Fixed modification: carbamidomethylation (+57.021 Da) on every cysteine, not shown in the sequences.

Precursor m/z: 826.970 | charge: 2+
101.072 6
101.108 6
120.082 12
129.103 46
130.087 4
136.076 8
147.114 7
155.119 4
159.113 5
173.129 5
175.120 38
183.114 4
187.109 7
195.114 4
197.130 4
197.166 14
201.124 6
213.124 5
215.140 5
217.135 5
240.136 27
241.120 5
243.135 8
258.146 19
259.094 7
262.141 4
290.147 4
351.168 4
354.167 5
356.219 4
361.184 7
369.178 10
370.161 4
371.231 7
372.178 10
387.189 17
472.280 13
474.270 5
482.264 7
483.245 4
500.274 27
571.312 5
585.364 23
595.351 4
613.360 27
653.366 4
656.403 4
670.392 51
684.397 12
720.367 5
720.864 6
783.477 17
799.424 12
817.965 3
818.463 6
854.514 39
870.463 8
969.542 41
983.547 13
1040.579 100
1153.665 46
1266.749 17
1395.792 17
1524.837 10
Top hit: KEELIADALPVLADR
Estimated confidence: near certain
Protein: Plakophilin-1 (PKP1, Q13835)
Annotated peaks: 175.120 -> y1 | 290.147 -> y2 | 361.184 -> y3 | 474.270 -> y4 | 670.392 -> y6 | 783.477 -> y7 | 854.514 -> y8 | 969.542 -> y9 | 1040.579 -> y10 | 1153.665 -> y11 | 1266.749 -> y12 | 1395.792 -> y13 | 1524.837 -> y14 | 258.146 -> b2 | 387.189 -> b3 | 500.274 -> b4 | 613.360 -> b5 | 684.397 -> b6 | 799.424 -> b7 | 870.463 -> b8 | 983.547 -> b9 | 653.366 -> y6-NH3 | 240.136 -> b2-H2O | 241.120 -> b2-NH3 | 369.178 -> b3-H2O | 370.161 -> b3-NH3 | 482.264 -> b4-H2O | 483.245 -> b4-NH3 | 595.351 -> b5-H2O | 101.108 -> a1 | 472.280 -> a4 | 585.364 -> a5 | 656.403 -> a6 | 817.965 -> prec-H2O(2+) | 818.463 -> prec-NH3(2+) | 197.130 -> internal-PV | 215.140 -> internal-EL-CO | 243.135 -> internal-EL | 259.094 -> internal-EE | 354.167 -> internal-EEL-H2O | 356.219 -> internal-ELI | 372.178 -> internal-EEL

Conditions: The origin of the sample is Homo sapiens. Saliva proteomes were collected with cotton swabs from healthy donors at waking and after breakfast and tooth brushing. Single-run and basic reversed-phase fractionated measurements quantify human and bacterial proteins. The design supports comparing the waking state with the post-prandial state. Sample details: material: saliva; clinical group: healthy; fraction: 6. Ions fragmented via HCD.